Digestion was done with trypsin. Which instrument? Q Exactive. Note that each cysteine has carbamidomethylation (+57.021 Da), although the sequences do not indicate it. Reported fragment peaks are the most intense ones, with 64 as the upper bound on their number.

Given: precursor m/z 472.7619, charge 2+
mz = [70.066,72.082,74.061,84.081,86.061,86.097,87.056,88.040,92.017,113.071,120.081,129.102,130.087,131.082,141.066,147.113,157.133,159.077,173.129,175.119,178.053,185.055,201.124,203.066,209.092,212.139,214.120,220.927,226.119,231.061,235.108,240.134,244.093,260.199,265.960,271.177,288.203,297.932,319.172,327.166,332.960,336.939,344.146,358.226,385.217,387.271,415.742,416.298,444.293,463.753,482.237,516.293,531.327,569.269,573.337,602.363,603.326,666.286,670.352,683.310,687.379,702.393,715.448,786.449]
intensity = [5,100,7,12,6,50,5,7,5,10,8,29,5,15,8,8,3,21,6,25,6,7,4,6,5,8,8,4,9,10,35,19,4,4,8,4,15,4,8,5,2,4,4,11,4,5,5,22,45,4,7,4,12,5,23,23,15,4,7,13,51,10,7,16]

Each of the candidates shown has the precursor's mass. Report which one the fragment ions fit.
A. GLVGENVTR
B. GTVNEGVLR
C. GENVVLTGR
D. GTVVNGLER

B, sequence GTVNEGVLR.

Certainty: very high, 99%
Fragment annotation: 72.082: Imm-V; 74.061: Imm-T; 86.097: Imm-L/I; 87.056: Imm-N; 131.082: a2; 141.066: b2-H2O; 159.077: b2; 173.129: int(TV-CO); 175.119: y1; 201.124: int(TV); 214.120: int(VN); 240.134: b3-H2O; 244.093: int(NE); 271.177: y2-NH3; 288.203: y2; 385.217: y7-NH3 2+; 387.271: y3; 444.293: y4; 463.753: p-H2O 2+; 573.337: y5; 670.352: y6-NH3; 687.379: y6; 786.449: y7